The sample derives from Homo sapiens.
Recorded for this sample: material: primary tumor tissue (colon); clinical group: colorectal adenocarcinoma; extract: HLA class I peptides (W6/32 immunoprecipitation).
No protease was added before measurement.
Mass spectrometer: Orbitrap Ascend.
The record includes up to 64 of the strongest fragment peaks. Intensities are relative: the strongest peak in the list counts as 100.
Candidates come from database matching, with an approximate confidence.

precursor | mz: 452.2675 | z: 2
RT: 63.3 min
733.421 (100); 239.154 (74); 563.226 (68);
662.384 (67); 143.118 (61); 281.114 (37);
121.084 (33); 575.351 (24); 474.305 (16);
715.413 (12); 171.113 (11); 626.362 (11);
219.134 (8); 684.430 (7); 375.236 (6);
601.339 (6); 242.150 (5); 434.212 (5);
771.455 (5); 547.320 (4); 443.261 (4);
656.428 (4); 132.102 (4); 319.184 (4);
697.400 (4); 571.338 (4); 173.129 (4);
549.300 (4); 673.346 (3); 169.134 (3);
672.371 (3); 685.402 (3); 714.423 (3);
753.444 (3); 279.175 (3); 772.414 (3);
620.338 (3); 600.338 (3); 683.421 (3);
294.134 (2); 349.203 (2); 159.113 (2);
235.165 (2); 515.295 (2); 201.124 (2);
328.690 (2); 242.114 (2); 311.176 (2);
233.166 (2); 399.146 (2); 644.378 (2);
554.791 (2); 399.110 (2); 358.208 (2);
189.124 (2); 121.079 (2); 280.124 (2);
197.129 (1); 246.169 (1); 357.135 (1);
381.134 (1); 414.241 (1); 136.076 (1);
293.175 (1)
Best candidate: GLASTVRSL (confident)
PTMs: none
Formula: C38H70N12O13
Intensity explained: 50%
Backbone bonds with an ion: 7 of 8
Protein match: Cytoskeleton-associated protein 4 (CKAP4, Q07065)
Protein positions: 467-475
Residues the ladder does not order: G1-L2
Peaks accounted for:
- y1, 132.102
- a2, 143.118
- b2, 171.113
- y2-18, 201.124
- y2, 219.134
- b3, 242.150
- y5-18^2, 279.175
- b4-18, 311.176
- y3-17, 358.208
- y3, 375.236
- parent-18^2, 443.261
- y4, 474.305
- y5, 575.351
- y6-18, 644.378
- y6, 662.384
- b7, 685.402
- y7-18, 715.413
- y7, 733.421